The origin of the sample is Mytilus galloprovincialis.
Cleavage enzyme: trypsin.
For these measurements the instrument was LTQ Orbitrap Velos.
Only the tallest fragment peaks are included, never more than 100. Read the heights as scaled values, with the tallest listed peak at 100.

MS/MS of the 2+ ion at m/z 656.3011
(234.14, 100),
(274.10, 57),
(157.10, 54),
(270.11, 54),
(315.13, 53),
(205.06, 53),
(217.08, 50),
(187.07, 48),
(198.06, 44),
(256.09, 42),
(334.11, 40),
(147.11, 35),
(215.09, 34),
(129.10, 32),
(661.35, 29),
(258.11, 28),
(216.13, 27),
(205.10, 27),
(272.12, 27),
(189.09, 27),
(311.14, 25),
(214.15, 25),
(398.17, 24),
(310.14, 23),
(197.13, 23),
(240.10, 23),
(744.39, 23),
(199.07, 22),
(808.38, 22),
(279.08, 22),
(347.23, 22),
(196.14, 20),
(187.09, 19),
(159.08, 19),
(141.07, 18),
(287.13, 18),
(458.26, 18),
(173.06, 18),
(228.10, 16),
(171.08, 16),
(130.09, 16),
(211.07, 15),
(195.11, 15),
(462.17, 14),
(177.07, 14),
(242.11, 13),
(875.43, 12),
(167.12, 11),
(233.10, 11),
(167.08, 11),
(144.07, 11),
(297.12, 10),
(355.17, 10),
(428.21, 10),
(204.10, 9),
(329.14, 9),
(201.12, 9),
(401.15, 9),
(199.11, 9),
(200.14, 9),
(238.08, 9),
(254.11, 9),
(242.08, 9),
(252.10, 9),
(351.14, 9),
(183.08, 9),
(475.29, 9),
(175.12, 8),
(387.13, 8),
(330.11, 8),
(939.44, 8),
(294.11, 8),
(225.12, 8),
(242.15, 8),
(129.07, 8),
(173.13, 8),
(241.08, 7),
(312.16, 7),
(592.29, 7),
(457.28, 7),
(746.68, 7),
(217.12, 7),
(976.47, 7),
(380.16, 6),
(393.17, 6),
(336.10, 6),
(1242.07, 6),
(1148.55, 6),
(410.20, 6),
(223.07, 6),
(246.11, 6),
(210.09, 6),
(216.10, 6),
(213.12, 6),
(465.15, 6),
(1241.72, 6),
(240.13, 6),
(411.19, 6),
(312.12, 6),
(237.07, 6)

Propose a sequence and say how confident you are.
VGDTMM[Oxidation]GEQISK
Probability correct: 98%
Other possibilities: none

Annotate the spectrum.
m/z 147.11: y1
m/z 234.14: y2
m/z 347.23: y3
m/z 475.29: y4
m/z 661.35: y6
m/z 808.38: y7
m/z 157.10: b2
m/z 272.12: b3
m/z 130.09: y1-NH3
m/z 216.13: y2-H2O
m/z 217.12: y2-NH3
m/z 457.28: y4-H2O
m/z 458.26: y4-NH3
m/z 744.39: y7-CH4SO
m/z 875.43: y8-CH4SO
m/z 976.47: y9-CH4SO
m/z 254.11: b3-H2O
m/z 355.17: b4-H2O
m/z 129.10: a2
m/z 256.09: GDT-H2O internal
m/z 274.10: GDT internal
m/z 297.12: GEQ-H2O internal
m/z 315.13: GEQ internal
m/z 334.11: M[Oxidation]GE internal
m/z 428.21: GEQI internal
m/z 462.17: M[Oxidation]GEQ internal

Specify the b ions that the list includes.
b2 and b3.